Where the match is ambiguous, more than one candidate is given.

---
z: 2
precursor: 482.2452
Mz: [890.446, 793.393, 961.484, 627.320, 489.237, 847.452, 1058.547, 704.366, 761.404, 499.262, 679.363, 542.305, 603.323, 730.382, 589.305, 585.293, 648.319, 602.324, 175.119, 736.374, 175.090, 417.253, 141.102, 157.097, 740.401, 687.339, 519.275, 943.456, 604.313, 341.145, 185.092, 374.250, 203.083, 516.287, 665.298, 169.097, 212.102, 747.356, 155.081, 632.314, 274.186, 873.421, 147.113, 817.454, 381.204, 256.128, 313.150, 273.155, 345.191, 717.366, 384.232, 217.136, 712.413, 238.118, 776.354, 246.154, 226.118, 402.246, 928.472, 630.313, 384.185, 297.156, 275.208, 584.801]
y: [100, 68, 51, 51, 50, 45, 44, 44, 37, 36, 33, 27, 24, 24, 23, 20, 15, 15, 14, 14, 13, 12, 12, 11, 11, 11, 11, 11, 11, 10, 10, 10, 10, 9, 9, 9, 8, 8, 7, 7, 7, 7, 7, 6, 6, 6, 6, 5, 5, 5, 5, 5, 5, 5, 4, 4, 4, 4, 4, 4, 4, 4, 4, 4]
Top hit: AMLEN[Deamidated]EKK
How sure: 70%
Other possibilities: something unlisted (30%)
Explained peaks: 147.113 [y1] | 175.090 [a2] | 203.083 [b2] | 275.208 [y2] | 381.204 [y6++] | 519.275 [y4] | 630.313 [y5-H2O] | 648.319 [y5] | 761.404 [y6]

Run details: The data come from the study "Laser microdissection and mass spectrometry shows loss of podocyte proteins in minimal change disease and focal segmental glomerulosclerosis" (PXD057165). The sample originates from Homo sapiens. FFPE kidney sections on PEN slides, deparaffinized; glomeruli laser-microdissected; proteins extracted by heating at 98°C in Tris/zwittergent, reduced with TCEP, alkylated with iodoacetamide, digested with trypsin/LysC; label-free LC-MS/MS on Q Exactive. The sample: material: kidney glomeruli (laser-microdissected, FFPE biopsy); clinical group: membranous nephropathy. Enzyme: trypsin. Acquired on Q Exactive.